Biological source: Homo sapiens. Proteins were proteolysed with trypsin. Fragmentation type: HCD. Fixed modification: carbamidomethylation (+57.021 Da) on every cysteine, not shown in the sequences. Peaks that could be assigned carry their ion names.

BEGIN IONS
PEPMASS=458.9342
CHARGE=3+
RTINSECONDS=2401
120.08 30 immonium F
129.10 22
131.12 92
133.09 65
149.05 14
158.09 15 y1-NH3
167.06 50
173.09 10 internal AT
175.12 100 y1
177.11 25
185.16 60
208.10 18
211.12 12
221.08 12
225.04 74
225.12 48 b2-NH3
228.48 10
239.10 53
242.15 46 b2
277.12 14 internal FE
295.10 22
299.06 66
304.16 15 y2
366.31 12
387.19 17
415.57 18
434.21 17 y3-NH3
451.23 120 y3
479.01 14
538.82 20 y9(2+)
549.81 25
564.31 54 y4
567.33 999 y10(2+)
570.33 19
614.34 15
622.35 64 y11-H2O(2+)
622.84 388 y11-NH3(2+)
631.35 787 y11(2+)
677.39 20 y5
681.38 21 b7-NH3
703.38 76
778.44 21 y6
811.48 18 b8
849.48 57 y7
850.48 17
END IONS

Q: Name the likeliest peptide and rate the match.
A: IQGARATLLFER (almost certain)

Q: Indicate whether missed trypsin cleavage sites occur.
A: Yes, 1; the enzyme did not cut after R5.